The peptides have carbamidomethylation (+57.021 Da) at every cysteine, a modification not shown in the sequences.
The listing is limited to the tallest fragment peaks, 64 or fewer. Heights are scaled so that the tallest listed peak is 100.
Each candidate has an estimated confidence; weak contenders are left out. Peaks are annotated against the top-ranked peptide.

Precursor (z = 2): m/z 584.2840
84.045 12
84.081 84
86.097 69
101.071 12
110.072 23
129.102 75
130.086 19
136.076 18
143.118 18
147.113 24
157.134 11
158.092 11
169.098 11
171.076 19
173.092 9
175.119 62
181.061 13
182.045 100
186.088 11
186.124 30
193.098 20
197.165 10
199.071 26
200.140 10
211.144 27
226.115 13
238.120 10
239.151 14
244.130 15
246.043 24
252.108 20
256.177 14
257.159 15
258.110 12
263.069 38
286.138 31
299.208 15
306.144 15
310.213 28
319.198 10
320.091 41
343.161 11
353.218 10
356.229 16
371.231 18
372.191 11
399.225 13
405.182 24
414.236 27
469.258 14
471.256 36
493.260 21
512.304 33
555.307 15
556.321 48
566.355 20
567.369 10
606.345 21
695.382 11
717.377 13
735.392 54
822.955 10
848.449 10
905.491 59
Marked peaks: 147.113 (y1 +K); 319.198 (y3 +TA); 493.260 (y5 +SS); 606.345 (y6 +L); 735.392 (y7 +E); 905.491 (y9 +GI); 263.069 (b2 +DM[Oxidation]); 320.091 (b3 +G); 129.102 (y1-H2O); 130.086 (y1-NH3); 200.140 (y2-H2O); 717.377 (y7-H2O); 199.071 (b2-CH4SO); 84.045 (imm. E-H2O); 84.081 (imm. K-NH3); 86.097 (imm. L/I)
Match: DM[Oxidation]GIELSSTAK
Conf.: 99%
Mods: oxidation on M2; Chemical formula: C47H82N12O20S; Matched intensity: 37%; Backbone bonds with an ion: 7 of 10; Species: Streptomyces peucetius; Precursor neutral mass: 1166.553 Da; Order taken from the database: D1-M2, T9-A10

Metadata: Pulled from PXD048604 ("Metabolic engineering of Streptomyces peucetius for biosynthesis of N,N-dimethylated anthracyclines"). The sample is from Streptomyces peucetius subsp. caesius. Digested with trypsin. Precursors were fragmented using HCD; instrument: Q Exactive HF.